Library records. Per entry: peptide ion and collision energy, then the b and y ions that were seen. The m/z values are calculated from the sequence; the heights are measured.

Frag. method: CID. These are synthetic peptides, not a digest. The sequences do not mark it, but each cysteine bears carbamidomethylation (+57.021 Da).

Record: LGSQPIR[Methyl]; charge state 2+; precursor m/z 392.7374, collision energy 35
171.113:120 <b2>
189.135:130 <y1>
258.145:100 <b3>
264.169:10 <y4^2>
302.219:20 <y2>
307.685:310 <y5^2>
336.195:40 <y6^2>
386.203:240 <b4>
399.271:999 <y3>
527.330:140 <y4>
596.340:80 <b6>
614.362:240 <y5>
671.383:210 <y6>

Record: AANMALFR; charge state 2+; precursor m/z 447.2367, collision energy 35
143.081:150 <b2>
175.119:90 <y1>
257.124:190 <b3>
322.187:480 <y2>
376.200:749 <y6^2>
388.165:350 <b4>
411.718:90 <y7^2>
435.271:599 <y3>
459.202:220 <b5>
506.309:999 <y4>
572.286:250 <b6>
637.349:340 <y5>
719.354:60 <b7>
751.392:629 <y6>
822.429:20 <y7>

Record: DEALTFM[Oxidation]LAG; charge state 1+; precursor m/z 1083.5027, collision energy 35
407.196:20 <y4>
554.264:50 <y5>
655.312:40 <y6>
677.314:50 <b6>
768.396:60 <y7>
824.349:160 <b7>
839.433:100 <y8>
937.434:490 <b8>
968.476:10 <y9>
1008.471:999 <b9>

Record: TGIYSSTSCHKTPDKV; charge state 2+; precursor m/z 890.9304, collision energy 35
272.160:10 <b3>
361.208:20 <y3>
435.224:20 <b4>
458.261:460 <y4>
522.256:20 <b5>
547.732:10 <b10^2>
559.309:260 <y5>
609.288:40 <b6>
630.306:40 <y11^2>
662.304:50 <b12^2>
673.822:90 <y12^2>
687.404:160 <y6>
710.336:20 <b7>
755.354:999 <y13^2>
768.343:390 <b14^2>
797.368:10 <b8>
811.896:20 <y14^2>
824.462:160 <y7>
832.391:799 <b15^2>
840.406:40 <y15^2>
984.493:90 <y8>
1071.525:130 <y9>
1094.457:150 <b10>
1172.573:80 <y10>
1222.552:500 <b11>
1259.605:210 <y11>
1323.600:400 <b12>
1346.637:180 <y12>
1509.700:70 <y13>
1535.679:200 <b14>

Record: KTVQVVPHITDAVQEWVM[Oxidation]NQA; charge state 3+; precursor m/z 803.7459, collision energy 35
278.676:10 <b5^2>
332.156:40 <y3>
445.266:30 <b8^2>
479.192:130 <y4>
501.808:30 <b9^2>
552.332:30 <b10^2>
556.345:60 <b5>
578.260:140 <y5>
609.846:40 <b11^2>
645.364:190 <b12^2>
655.414:130 <b6>
694.898:519 <b13^2>
752.466:30 <b7>
758.928:689 <b14^2>
764.340:160 <y6>
823.449:440 <b15^2>
829.386:10 <y14^2>
877.912:150 <y15^2>
889.525:20 <b8>
893.382:80 <y7>
916.489:719 <b16^2>
927.446:20 <y16^2>
966.023:999 <b17^2>
1002.609:20 <b9>
1021.441:110 <y8>
1039.541:559 <b18^2>
1041.010:240 <y18^2>
1090.544:20 <y19^2>
1096.562:210 <b19^2>
1103.657:40 <b10>
1120.509:40 <y9>
1141.068:10 <y20^2>
1191.546:10 <y10>
1218.684:10 <b11>
1289.721:10 <b12>
1388.790:10 <b13>

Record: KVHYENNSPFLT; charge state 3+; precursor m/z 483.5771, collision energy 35
233.150:30 <y2>
365.230:40 <b3>
443.214:20 <b7^2>
486.730:20 <b8^2>
528.293:10 <b4>
535.257:20 <b9^2>
608.791:450 <b10^2>
657.336:50 <b5>
660.815:30 <y11^2>
665.333:999 <b11^2>

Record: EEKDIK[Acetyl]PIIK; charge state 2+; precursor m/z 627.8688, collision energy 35
259.092:20 <b2>
260.197:80 <y2>
373.281:20 <y3>
377.265:10 <y6^2>
387.187:50 <b3>
470.334:709 <y4>
498.274:30 <b8^2>
498.826:919 <y8^2>
502.214:150 <b4>
554.816:320 <b9^2>
563.348:669 <y9^2>
615.298:160 <b5>
640.439:669 <y5>
753.523:549 <y6>
785.404:200 <b6>
868.550:999 <y7>
995.541:40 <b8>
996.645:140 <y8>
1108.625:150 <b9>
1125.688:10 <y9>

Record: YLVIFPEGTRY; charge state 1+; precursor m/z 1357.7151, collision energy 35
496.251:190 <y4>
636.376:10 <b5>
722.347:70 <y6>
869.415:60 <y7>
982.499:30 <y8>
1020.540:10 <b9>
1081.568:20 <y9>
1176.641:190 <b10>
1194.652:999 <y10>

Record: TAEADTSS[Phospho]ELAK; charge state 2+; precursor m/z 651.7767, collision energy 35
218.150:180 <y2>
302.135:258 <b3>
331.234:224 <y3>
357.657:101 <y6^2>
373.172:269 <b4>
408.181:79 <y7^2>
460.277:180 <y4>
465.694:112 <y8^2>
488.199:539 <b5>
501.213:45 <y9^2>
565.734:696 <y10^2>
589.246:460 <b6>
601.253:157 <y11^2>
627.275:326 <y5>
676.278:22 <b7>
714.307:236 <y6>
815.355:595 <y7>
843.277:67 <b8>
930.382:999 <y8>
972.319:101 <b9>
1001.419:741 <y9>
1085.403:79 <b10>
1130.461:213 <y10>
1156.441:202 <b11>
1201.498:22 <y11>

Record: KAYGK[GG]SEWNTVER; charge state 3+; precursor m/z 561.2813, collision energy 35
175.119:80 <y1>
182.105:10 <b3^2>
200.139:60 <b2>
252.642:10 <y4^2>
304.162:190 <y2>
309.664:30 <y5^2>
331.685:50 <b5^2>
363.203:170 <b3>
375.201:50 <b6^2>
402.704:30 <y6^2>
403.230:709 <y3>
420.224:80 <b4>
439.722:280 <b7^2>
467.225:30 <y7^2>
504.278:849 <y4>
510.741:170 <y8^2>
532.762:460 <b8^2>
589.783:210 <b9^2>
618.321:999 <y5>
631.810:180 <y9^2>
640.307:120 <b10^2>
660.321:210 <y10^2>
662.362:230 <b5>
689.841:60 <b11^2>
741.852:260 <y11^2>
749.394:100 <b6>
754.362:80 <b12^2>
777.371:370 <y12^2>
804.400:549 <y6>
878.437:280 <b7>
933.442:70 <y7>
1020.474:100 <y8>
1064.516:40 <b8>

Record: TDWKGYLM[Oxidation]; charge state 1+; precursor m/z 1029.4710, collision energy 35
403.161:60 <b3>
499.222:50 <y4>
531.256:40 <b4>
588.278:60 <b5>
627.317:110 <y5>
751.341:380 <b6>
813.396:999 <y6>
864.425:789 <b7>

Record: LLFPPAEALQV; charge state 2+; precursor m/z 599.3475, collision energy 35
227.175:223 <b2>
246.145:176 <y2>
359.229:82 <y3>
374.244:576 <b3>
430.266:141 <y4>
471.297:176 <b4>
559.309:341 <y5>
568.349:282 <b5>
639.386:317 <b6>
727.398:59 <y7>
768.429:306 <b7>
824.451:999 <y8>
839.466:200 <b8>
952.550:306 <b9>
971.520:35 <y9>
1080.609:200 <b10>

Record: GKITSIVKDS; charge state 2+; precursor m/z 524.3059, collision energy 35
186.124:200 <b2>
221.077:75 <y2>
244.147:75 <b5^2>
281.166:175 <y5^2>
299.208:150 <b3>
349.172:225 <y3>
350.224:75 <b7^2>
400.255:225 <b4>
414.271:50 <b8^2>
431.748:25 <y8^2>
448.240:225 <y4>
471.785:999 <b9^2>
487.287:375 <b5>
495.795:75 <y9^2>
561.324:125 <y5>
600.372:125 <b6>
648.356:275 <y6>
699.440:300 <b7>
749.404:549 <y7>
827.535:200 <b8>
862.488:500 <y8>